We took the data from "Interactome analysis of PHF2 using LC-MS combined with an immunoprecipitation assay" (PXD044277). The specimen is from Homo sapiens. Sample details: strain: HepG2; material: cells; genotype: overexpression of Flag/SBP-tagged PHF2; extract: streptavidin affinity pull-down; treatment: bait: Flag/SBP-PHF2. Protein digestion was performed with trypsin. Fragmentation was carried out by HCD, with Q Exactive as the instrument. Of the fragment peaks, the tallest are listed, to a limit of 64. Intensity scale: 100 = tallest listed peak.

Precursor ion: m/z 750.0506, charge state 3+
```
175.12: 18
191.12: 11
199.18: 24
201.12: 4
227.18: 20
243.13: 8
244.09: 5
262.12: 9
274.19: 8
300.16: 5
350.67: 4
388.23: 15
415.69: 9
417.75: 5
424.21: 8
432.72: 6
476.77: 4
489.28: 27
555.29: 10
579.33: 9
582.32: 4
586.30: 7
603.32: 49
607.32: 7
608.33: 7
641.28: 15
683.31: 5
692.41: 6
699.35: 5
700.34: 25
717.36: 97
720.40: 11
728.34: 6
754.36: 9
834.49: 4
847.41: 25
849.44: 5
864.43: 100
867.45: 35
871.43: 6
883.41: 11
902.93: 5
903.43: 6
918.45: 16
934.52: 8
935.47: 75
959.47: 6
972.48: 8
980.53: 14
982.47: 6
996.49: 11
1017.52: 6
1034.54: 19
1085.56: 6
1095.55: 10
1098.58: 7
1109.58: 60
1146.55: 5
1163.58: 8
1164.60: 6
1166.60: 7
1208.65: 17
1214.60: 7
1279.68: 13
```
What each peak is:
175.12 → y1
274.19 → y2
388.23 → y3
489.28 → y4
603.32 → y5
717.36 → y6
864.43 → y7
432.72 → y7^2
935.47 → y8
1034.54 → y9
1163.58 → y10
227.18 → b2
1085.56 → b9
1214.60 → b10
586.30 → y5-NH3
699.35 → y6-H2O
700.34 → y6-NH3
350.67 → y6-NH3^2
847.41 → y7-NH3
424.21 → y7-NH3^2
918.45 → y8-NH3
1017.52 → y9-NH3
1146.55 → y10-NH3
199.18 → a2
243.13 → internal EL
262.12 → internal FN
300.16 → internal LE[Carbamidomethyl]
Suggested sequence: LLLE[Carbamidomethyl]AMDELEVAFNNTNVR 25%; or LLLEAMDE[Carbamidomethyl]LEVAFNNTNVR 25%; or LLLEAMD[Carbamidomethyl]ELEVAFNNTNVR 15%; or LLLEAM[Carbamidomethyl]DELEVAFNNTNVR 5%; or another sequence or form 30%
The site of the modification is ambiguous.
Observed mass: 2247.130 Da